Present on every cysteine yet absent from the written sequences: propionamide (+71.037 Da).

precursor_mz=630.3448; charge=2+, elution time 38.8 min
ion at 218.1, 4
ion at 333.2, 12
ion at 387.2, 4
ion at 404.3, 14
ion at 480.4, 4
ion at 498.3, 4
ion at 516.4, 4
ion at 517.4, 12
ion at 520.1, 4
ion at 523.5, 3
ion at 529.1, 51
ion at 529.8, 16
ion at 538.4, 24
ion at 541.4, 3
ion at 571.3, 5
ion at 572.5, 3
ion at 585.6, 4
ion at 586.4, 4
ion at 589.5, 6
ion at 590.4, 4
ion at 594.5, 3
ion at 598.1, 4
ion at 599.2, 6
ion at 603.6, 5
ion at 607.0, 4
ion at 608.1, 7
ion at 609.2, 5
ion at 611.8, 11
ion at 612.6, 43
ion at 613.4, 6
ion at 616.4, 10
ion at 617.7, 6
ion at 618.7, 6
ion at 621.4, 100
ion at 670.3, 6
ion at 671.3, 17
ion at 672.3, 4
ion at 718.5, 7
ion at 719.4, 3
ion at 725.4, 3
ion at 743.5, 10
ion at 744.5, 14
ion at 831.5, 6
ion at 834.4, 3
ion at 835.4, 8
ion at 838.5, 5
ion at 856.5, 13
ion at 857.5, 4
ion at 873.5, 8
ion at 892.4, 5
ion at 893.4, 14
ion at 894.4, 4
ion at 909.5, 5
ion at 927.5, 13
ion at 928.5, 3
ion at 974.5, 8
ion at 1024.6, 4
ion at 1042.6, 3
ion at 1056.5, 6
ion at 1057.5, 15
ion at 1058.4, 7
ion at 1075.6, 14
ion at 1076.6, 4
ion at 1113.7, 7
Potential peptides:
1. ALTTEQVLAN[Deamidated]AK (confident)
PTMs: deamidation on N10 | Formula: C54H94N14O20 | Monoisotopic mass: 1258.6769 Da | Precursor error: -1.5 ppm | Order not fixed by the main ion series: A1-L2
Peak annotations:
218.1,y2
333.2,y3
404.3,y4
517.4,y5
616.4,y6
744.5,y7
873.5,y8
974.5,y9
1075.6,y10
538.4,y10^2
516.4,b5
743.5,b7
856.5,b8
927.5,b9
1042.6,b10
1113.7,b11
498.3,b5-H2O
725.4,b7-H2O
838.5,b8-H2O
909.5,b9-H2O
1024.6,b10-H2O
621.4,prec-H2O^2
857.5,b8+i
928.5,b9+i
1076.6,y10+i

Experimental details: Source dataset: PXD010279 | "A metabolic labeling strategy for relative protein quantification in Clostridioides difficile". Organism(s): Clostridioides difficile 630. Sample details: strain: 630Δerm; material: cells; extract: cytosolic protein fraction; medium: brain heart infusion (BHI) complex medium; time: late exponential phase; internal standard: 15N-labelled cells grown on 15N-CDCM. Protein cleavage by trypsin. MS/MS on LTQ Orbitrap Velos, fragmentation by CID. Fragment masses are of low resolution, good to about 0.5 m/z.